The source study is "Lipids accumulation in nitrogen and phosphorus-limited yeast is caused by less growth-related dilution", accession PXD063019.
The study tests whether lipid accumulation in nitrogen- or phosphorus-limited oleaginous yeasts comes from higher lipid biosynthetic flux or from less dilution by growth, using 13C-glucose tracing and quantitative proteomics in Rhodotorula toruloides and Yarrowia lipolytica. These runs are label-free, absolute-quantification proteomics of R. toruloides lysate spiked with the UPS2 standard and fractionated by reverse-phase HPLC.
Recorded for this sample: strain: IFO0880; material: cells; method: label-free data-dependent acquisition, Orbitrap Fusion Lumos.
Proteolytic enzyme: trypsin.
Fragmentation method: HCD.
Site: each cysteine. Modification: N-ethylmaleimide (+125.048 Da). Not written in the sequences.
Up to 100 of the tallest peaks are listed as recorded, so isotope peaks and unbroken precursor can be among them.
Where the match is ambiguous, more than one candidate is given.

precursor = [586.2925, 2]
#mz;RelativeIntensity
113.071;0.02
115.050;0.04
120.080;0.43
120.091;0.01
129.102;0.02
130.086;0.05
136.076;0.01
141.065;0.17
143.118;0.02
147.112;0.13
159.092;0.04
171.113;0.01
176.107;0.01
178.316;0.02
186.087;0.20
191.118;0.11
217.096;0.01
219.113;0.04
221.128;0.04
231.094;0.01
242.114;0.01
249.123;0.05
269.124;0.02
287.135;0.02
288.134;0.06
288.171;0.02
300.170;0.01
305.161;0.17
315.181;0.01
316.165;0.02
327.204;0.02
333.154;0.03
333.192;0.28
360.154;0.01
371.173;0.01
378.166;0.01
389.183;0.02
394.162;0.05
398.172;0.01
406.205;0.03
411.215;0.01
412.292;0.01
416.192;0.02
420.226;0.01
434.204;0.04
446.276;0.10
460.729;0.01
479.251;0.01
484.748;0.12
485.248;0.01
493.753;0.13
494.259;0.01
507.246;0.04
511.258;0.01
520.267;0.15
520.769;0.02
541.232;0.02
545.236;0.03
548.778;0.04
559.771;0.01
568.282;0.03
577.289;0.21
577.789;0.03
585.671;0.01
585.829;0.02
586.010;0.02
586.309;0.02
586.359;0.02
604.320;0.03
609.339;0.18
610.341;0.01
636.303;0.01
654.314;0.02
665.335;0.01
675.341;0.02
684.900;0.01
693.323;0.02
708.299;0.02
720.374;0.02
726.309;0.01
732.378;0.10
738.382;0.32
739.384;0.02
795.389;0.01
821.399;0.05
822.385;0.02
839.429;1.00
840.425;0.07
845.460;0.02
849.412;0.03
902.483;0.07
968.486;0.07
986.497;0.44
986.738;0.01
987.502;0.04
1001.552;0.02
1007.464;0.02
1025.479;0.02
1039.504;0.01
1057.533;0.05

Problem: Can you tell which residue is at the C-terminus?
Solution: K (lysine).

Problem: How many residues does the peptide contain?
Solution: 10 residues.

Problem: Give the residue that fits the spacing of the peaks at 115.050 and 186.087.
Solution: Peak-to-peak difference 71.037; matches alanine (A), residue mass 71.037.

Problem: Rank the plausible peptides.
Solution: GGAFTEYLWK, probability 0.99

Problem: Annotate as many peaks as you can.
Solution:
mz,ion
115.050,b2
120.080,imm(F)
129.102,y1-H2O
130.086,y1-NH3
136.076,imm(Y)
147.112,y1
159.092,imm(W)
186.087,b3
191.118,int AF-CO
219.113,int AF
221.128,int FT-CO
249.123,int FT
300.170,int LW
305.161,a4
315.181,y2-H2O
316.165,y2-NH3
333.154,b4
333.192,y2
360.154,int FTE-H2O
378.166,int FTE
394.162,int TEY
411.215,y6-H2O(2+)
416.192,b5-H2O
434.204,b5
446.276,y3
484.748,y7-H2O(2+)
485.248,y7-H2O(2+) isotope
493.753,y7(2+)
494.259,y7(2+) isotope
507.246,int TEYL
520.267,y8-H2O(2+)
520.769,y8-H2O(2+) isotope
541.232,int FTEY
545.236,b6-H2O
548.778,y9-H2O(2+)
577.289,parent-H2O(2+)
577.789,parent-H2O(2+) isotope
609.339,y4
610.341,y4 isotope
708.299,b7-H2O
720.374,y5-H2O
726.309,b7
738.382,y5
739.384,y5 isotope
839.429,y6
840.425,y6 isotope
968.486,y7-H2O
986.497,y7
987.502,y7 isotope
1007.464,b9-H2O
1025.479,b9
1057.533,y8